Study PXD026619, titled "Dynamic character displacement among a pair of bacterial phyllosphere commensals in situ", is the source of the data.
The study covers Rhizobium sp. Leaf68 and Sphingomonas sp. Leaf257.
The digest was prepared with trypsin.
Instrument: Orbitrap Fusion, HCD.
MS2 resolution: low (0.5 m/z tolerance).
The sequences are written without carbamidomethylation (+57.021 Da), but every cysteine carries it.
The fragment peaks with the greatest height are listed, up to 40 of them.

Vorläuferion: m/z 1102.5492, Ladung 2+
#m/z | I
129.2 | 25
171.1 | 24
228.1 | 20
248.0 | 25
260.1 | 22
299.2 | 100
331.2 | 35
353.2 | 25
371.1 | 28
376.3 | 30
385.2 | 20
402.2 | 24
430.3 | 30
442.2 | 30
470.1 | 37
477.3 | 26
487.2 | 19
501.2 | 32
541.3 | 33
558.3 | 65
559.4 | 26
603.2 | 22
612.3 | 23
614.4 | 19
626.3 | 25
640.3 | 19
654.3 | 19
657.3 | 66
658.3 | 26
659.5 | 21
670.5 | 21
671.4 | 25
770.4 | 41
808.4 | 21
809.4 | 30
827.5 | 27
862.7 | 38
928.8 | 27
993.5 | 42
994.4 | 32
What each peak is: 248.0: y2 +TQ, 376.3: y3 +K, 477.3: y4 +T, 808.4: y7 +SED, 993.5: y9 +GQ, 171.1: b2 +AV, 299.2: b3 +Q, 430.3: b4 +M, 501.2: b5 +A, 558.3: b6 +G, 657.3: b7 +V, 770.4: b8 +L, 827.5: b9 +G, 541.3: b6-NH3, 640.3: b7-NH3, 809.4: b9-H2O, 402.2: a4, 559.4: b6 13C, 658.3: b7 13C, 994.4: y9 13C
Proposed peptide: AVQMAGVLGVDAVGQSEDTKTQ (confidence 99%)
Modified residues: none | Calculated mass: 2203.0791 Da | Precursor error: +2.2 ppm | Intensity explained: 59% | Backbone bonds with an ion: 13 of 21 | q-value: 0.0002 | Precursor neutral mass: 2203.084 Da | Order not shown by the fragments: A1-V2, V10-V13, G14-Q15, S16-D18, T21-Q22